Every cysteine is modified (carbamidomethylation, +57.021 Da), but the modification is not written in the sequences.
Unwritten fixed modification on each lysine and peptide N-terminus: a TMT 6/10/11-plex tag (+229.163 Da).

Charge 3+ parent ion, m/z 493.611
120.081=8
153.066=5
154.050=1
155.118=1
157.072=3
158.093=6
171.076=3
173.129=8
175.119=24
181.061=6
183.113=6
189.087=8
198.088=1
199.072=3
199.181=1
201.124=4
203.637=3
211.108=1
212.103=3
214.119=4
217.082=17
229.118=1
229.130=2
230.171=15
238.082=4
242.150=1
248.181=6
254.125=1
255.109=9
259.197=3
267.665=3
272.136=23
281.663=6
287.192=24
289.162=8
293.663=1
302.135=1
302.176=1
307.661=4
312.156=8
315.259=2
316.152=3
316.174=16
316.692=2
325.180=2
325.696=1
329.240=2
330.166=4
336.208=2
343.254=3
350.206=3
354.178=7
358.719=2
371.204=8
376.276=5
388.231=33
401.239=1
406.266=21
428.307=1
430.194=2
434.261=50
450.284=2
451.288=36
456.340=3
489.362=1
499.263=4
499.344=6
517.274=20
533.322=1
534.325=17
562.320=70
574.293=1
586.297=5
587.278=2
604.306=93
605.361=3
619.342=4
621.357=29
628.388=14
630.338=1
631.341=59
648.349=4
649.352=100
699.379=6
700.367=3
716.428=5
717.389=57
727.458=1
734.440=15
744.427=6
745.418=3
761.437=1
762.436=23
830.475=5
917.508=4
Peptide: GFQSLLSEVNR, probability 0.99
Formula: C62[13C]4H108N17[15N]O20 | Intensity explained: 80% | Cleavages seen: 10 of 10 | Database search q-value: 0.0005 | Organism: Homo sapiens | Neutral mass: 1477.811 Da
Labelled peaks:
mz,ion
175.12,y1+
289.16,y2+
388.23,y3+
517.27,y4+
604.31,y5+
717.39,y6+
830.48,y7+
917.51,y8+
287.19,b1+
434.26,b2+
562.32,b3+
649.35,b4+
762.44,b5+
158.09,y1-NH3+
272.14,y2-NH3+
371.20,y3-NH3+
499.26,y4-H2O+
586.30,y5-H2O+
587.28,y5-NH3+
699.38,y6-H2O+
700.37,y6-NH3+
631.34,b4-H2O+
744.43,b5-H2O+
259.20,a1+
406.27,a2+
534.33,a3+
621.36,a4+
734.44,a5+
173.13,SL-CO internal
183.11,SL-H2O internal
189.09,SE-CO internal
199.07,SE-H2O internal
201.12,SL internal
211.11,EV-H2O internal
214.12,VN internal
217.08,SE internal
229.12,EV internal
312.16,LSE-H2O internal
316.15,SEV internal
330.17,LSE internal
401.24,SLLS internal
430.19,SEVN internal
120.08,F immonium
230.17,tag ion

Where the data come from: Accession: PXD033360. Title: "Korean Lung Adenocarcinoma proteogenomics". The sample was taken from Homo sapiens. The sample: material: lung tissue; clinical group: never-smoker lung adenocarcinoma without EGFR or ALK alteration; extract: tryptic peptides, high-pH reversed-phase fraction, global proteome; fraction: 12. The digest was prepared with trypsin. Fragmentation: HCD; instrument: Q Exactive.